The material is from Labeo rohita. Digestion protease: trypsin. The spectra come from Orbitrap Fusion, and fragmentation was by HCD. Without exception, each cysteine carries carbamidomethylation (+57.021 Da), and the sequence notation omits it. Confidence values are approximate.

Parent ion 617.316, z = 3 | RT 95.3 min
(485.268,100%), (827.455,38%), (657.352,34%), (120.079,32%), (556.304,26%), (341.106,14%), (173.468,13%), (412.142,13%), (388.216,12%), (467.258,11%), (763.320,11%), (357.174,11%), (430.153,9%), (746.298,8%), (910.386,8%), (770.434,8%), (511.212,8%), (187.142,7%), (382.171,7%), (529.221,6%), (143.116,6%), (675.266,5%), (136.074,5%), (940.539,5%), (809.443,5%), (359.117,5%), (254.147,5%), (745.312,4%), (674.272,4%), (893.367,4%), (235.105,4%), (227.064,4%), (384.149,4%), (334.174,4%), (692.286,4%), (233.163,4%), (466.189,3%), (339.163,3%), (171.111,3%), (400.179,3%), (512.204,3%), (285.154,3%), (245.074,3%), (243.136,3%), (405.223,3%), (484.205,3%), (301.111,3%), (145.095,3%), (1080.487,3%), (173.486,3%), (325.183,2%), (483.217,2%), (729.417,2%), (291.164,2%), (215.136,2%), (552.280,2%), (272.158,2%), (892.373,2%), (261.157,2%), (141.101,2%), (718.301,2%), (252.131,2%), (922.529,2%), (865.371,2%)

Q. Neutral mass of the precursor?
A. It comes to 1848.926 Da, via (m/z − 1.00728) × 3.

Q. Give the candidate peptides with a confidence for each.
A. EDNAVYAFLGLTAPPGSK [confident]

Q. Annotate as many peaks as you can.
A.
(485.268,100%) y5, (827.455,38%) y9, (657.352,34%) y7, (120.079,32%) Imm-F, (556.304,26%) y6, (341.106,14%) b3-H2O, (173.468,13%) none, (412.142,13%) b4-H2O, (388.216,12%) y4, (467.258,11%) y5-H2O, (763.320,11%) b7, (357.174,11%) none, (430.153,9%) b4, (746.298,8%) b7-NH3, (910.386,8%) b8, (770.434,8%) y8, (511.212,8%) b5-H2O, (187.142,7%) internal-LT-CO, (382.171,7%) internal-YAF, (529.221,6%) b5, (143.116,6%) internal-AV-CO, (675.266,5%) none, (136.074,5%) Imm-Y, (940.539,5%) y10, (809.443,5%) y9-H2O, (359.117,5%) b3, (254.147,5%) internal-GLT-H2O, (745.312,4%) b7-H2O, (674.272,4%) b6-H2O, (893.367,4%) b8-NH3, (235.105,4%) internal-YA, (227.064,4%) b2-H2O, (384.149,4%) none, (334.174,4%) internal-AVY, (692.286,4%) b6, (233.163,4%) internal-FL-CO, (466.189,3%) none, (339.163,3%) internal-PPGS, (171.111,3%) internal-AV, (400.179,3%) internal-DNAV, (512.204,3%) none, (285.154,3%) internal-NAV, (245.074,3%) b2, (243.136,3%) y5 2+, (405.223,3%) y9-H2O 2+, (484.205,3%) none, (301.111,3%) internal-DNA, (145.095,3%) none, (1080.487,3%) b10, (173.486,3%) none, (325.183,2%) none, (483.217,2%) none, (729.417,2%) none, (291.164,2%) y3, (215.136,2%) internal-LT, (552.280,2%) none, (272.158,2%) internal-GLT, (892.373,2%) b8-H2O, (261.157,2%) internal-FL, (141.101,2%) none, (718.301,2%) none, (252.131,2%) internal-PPG, (922.529,2%) y10-H2O, (865.371,2%) none

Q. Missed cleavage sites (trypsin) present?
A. Zero.

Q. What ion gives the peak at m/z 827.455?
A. m/z 827.455, ion y9, the last 9 residues (GLTAPPGSK), charge 1+.

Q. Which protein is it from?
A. SH3 domain-binding glutamic acid-rich-like protein (ROHU_011789, A0A498LJ34), residues 87 to 104; it is shared, with other genes numbering 1.